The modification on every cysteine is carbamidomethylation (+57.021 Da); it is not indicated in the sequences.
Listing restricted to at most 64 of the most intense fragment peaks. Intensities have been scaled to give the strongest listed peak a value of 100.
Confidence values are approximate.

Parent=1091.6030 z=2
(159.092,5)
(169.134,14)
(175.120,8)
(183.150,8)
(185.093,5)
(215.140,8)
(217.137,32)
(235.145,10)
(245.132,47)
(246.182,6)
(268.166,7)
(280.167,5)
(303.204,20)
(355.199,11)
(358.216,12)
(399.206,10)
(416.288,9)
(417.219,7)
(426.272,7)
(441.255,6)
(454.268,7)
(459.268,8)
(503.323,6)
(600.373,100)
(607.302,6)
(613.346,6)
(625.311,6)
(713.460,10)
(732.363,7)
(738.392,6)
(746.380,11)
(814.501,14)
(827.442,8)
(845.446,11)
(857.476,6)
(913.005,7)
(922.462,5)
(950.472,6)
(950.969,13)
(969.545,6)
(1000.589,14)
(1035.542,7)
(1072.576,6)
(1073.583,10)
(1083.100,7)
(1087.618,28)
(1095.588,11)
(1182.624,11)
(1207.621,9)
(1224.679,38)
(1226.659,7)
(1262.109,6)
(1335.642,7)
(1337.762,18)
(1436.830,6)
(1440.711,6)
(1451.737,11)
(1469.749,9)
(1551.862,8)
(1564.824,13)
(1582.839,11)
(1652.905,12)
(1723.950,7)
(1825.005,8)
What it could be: {"IMITATDVIHSWTIPSLGVK": 0.99}
Theoretical neutral mass: 2181.1868 Da
Share of listed intensity explained: 76%
Bonds covered: 17 of 19
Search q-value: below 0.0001
Stretches of unproven order: I1-M2, V19-K20
Explained peaks: imm. W 159.092, int(PS) 185.093, int(IT) 215.140, a2 217.137, b2 245.132, y2 246.182, y3 303.204, int(PSLG) 355.199, b3 358.216, y4 416.288, int(MITA) 417.219, b4-H2O 441.255, int(PSLGV) 454.268, b4 459.268, y5 503.323, y6 600.373, b6-H2O 613.346, y7 713.460, b7 746.380, y8 814.501, b8-H2O 827.442, b8 845.446, y17(2+) 913.005, y18(2+) 969.545, y9 1000.589, precursor-NH3(2+) 1083.100, y10 1087.618, b10 1095.588, b11 1182.624, y11 1224.679, y12 1337.762, y13 1436.830, b13-H2O 1451.737, b13 1469.749, y14 1551.862, b14-H2O 1564.824, b14 1582.839, y15 1652.905, y16 1723.950, y17 1825.005

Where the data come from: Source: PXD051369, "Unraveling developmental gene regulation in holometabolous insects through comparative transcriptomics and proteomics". The biological material was derived from Bombyx mori. Developmental time course of the silkworm Bombyx mori covering egg, larval, pupal and adult stages, profiled by paired proteomics and 3' RNA-seq from the same whole-animal samples. Five pooled replicates per timepoint were measured by label-free single-shot proteomics to characterise stage-specific protein dynamics and compare them with transcripts and with Drosophila melanogaster. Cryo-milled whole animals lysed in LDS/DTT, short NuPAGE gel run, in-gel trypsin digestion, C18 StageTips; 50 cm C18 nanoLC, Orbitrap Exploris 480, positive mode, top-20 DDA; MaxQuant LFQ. Sample details: material: whole animal; time: pupa, day 3 post-pupation; stage: pupa. The peptides come from proteins digested with trypsin. These are HCD spectra acquired on Orbitrap Exploris 480.